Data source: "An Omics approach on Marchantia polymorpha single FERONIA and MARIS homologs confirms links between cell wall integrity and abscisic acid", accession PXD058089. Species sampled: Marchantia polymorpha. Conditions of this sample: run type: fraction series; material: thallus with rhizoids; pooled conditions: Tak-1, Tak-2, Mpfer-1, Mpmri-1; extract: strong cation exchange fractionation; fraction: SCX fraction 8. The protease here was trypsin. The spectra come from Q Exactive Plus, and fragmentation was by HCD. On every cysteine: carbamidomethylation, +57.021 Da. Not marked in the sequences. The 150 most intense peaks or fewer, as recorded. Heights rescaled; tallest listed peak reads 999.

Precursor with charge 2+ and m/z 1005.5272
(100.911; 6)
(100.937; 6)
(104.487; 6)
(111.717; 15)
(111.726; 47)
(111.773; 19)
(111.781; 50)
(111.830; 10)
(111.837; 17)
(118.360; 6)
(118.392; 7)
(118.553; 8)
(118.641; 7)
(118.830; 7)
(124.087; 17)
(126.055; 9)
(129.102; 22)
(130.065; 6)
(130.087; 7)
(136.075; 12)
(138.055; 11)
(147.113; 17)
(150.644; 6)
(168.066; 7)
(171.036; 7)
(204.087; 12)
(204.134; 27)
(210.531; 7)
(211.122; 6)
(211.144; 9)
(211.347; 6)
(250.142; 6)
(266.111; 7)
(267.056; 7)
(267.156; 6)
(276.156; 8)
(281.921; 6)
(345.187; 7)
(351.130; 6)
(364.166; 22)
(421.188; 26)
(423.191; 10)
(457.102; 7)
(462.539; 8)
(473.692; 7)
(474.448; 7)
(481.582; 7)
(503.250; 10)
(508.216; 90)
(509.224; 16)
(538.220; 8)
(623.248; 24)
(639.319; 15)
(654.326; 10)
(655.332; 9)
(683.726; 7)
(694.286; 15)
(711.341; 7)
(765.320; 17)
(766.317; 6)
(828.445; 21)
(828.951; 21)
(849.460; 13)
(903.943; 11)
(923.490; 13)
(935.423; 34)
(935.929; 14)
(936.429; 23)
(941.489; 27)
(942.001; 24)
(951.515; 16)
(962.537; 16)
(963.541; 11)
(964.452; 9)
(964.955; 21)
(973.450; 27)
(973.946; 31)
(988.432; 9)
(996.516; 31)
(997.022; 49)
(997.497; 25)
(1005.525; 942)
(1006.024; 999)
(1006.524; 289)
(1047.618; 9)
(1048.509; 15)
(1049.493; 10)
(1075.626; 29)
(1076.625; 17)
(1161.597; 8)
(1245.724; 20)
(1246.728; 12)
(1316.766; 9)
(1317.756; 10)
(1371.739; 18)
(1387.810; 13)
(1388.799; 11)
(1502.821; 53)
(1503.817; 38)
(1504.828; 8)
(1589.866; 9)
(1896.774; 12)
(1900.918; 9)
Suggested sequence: AGPEQRPIIIGLAADSGCGK, 0.99
Mods: only the fixed ones | Calculated monoisotopic mass: 2009.0364 Da | Protein: Phosphoribulokinase (AXG93_4225s1160, A0A176WTE0) | Taxon: Marchantia polymorpha | Order not shown by the fragments: A1-G2, P3-E4, Q5-R6, P7-I8, G11-L12
Marked peaks:
y1-H2O	129.102
y1-NH3	130.087
y1	147.113
y2	204.134
int(PI)	211.144
y3	364.166
y4	421.188
y5	508.216
y5 13C	509.224
y6	623.248
b6	639.319
y7	694.286
y8	765.320
y8 13C	766.317
y16^2	828.445
y16^2 13C	828.951
b8	849.460
y10	935.423
y10 13C	936.429
y18^2	941.489
b9	962.537
b9 13C	963.541
parent-H2O^2	996.516
parent-NH3^2	997.022
parent^2	1005.525
parent^2 13C	1006.024
parent^2 13C2	1006.524
y11	1048.509
b10	1075.626
b10 13C	1076.625
y12	1161.597
b12	1245.724
b12 13C	1246.728
b13	1316.766
y14	1371.739
b14	1387.810
b15	1502.821
b15 13C	1503.817
b15 13C2	1504.828
b16	1589.866